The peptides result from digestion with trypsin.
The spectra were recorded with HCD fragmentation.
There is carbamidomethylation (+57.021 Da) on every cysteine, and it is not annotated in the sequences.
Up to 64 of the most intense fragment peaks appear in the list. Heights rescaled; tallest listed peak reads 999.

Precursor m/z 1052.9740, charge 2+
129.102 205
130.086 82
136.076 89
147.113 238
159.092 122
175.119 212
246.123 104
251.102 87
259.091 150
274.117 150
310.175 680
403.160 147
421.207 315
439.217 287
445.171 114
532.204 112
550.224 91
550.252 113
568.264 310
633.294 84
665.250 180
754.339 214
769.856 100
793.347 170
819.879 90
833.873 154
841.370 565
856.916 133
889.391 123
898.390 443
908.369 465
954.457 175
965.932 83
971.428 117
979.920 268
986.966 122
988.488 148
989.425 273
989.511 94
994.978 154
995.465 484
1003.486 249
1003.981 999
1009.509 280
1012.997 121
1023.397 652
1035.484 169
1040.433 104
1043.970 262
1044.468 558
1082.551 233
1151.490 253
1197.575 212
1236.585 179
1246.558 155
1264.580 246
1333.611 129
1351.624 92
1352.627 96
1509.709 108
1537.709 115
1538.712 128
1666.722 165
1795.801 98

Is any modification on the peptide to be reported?
No, none to report.

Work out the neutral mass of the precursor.
2103.933 Da, calculated as (m/z − 1.00728) × 2.

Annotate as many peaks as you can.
{"147.113": "y1 +K", "310.175": "y2 +Y", "439.217": "y3 +E", "568.264": "y4 +E", "754.339": "y5 +W", "841.370": "y6 +S", "954.457": "y7 +I", "1082.551": "y8 +K", "1197.575": "y9 +D", "995.465": "y15^2", "550.224": "b4", "665.250": "b5 +D", "793.347": "b6 +K", "908.369": "b7 +D", "1023.397": "b8 +D", "1151.490": "b9 +K", "1264.580": "b10 +I", "1351.624": "b11 +S", "1666.722": "b13 +WE", "833.873": "b13^2", "898.390": "b14^2 +E", "979.920": "b15^2 +Y", "129.102": "y1-H2O", "130.086": "y1-NH3", "421.207": "y3-H2O", "550.252": "y4-H2O", "1538.712": "y12-NH3", "769.856": "y12-NH3^2", "1246.558": "b10-H2O", "1333.611": "b11-H2O", "889.391": "b14-H2O^2", "251.102": "a2", "1236.585": "a10", "1043.970": "precursor-H2O^2", "1044.468": "precursor-NH3^2", "246.123": "SW-CO internal", "259.091": "EE internal", "274.117": "SW internal", "403.160": "SWE internal", "445.171": "WEE internal", "532.204": "SWEE internal", "136.076": "immonium Y", "159.092": "immonium W", "1352.627": "b11 iso1"}

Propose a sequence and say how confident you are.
{"DYDRDKDDKISWEEYK": "99%"}

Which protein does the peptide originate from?
Reticulocalbin-1 (RCN1, Q15293), residues 126 to 141.

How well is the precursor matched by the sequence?
m/z calculated: 1052.9765. Resulting error: -2.4 ppm.

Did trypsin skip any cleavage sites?
Number missed: 3, directly after R4, K6 and K9.